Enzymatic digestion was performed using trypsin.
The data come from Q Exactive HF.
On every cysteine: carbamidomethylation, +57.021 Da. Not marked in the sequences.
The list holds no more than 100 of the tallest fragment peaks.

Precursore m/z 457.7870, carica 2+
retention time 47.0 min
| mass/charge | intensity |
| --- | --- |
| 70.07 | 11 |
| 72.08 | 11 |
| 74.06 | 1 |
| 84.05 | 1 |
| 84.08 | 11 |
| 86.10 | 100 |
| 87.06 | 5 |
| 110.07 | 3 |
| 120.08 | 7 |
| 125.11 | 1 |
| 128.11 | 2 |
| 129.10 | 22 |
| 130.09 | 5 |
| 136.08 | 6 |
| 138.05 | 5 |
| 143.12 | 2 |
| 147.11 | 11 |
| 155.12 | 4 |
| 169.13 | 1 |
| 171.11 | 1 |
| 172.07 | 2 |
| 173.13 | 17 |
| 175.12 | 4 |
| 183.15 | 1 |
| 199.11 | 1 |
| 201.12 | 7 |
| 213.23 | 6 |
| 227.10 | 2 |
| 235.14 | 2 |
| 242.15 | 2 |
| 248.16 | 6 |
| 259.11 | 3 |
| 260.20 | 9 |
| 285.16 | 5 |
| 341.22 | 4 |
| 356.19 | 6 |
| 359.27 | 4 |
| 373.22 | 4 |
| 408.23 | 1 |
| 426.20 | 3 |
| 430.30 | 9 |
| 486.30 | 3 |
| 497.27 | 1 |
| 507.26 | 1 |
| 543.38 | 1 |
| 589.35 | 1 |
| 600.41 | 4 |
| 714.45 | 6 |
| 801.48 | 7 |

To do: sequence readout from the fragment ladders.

Precursor at m/z 457.7870 and 2+, hence neutral mass 913.559 Da.

y-ion series, C-terminus onward, starting at 19.018 (water plus a proton):
y1 147.11: +128.09 = K
y2 260.20: +113.09 = L/I
y3 359.27: +99.07 = V
y4 430.30: +71.03 = A
y5 543.38: +113.08 = L/I
y6 600.41: +57.03 = G
y7 714.45: +114.04 = N
y8 801.48: +87.03 = S
Subtracting the last y ion from MH+: 113.09 = L/I

The sequence assigned to this spectrum is LSNGIAVLK, and its computed mass is 913.560 Da. These steps cannot tell L from I.

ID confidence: 0.99
What each peak is: 72.08 [imm(V)]; 84.08 [imm(K-NH3)]; 86.10 [imm(L/I)]; 87.06 [imm(N)]; 129.10 [y1-H2O+]; 130.09 [y1-NH3+]; 143.12 [internal GI-CO]; 147.11 [y1+]; 171.11 [internal GI]; 172.07 [internal NG]; 173.13 [a2+]; 201.12 [b2+]; 242.15 [internal GIA]; 259.11 [internal SNG]; 260.20 [y2+]; 285.16 [internal NGI]; 341.22 [internal GIAV]; 356.19 [internal NGIA]; 359.27 [y3+]; 430.30 [y4+]; 543.38 [y5+]; 600.41 [y6+]; 714.45 [y7+]; 801.48 [y8+]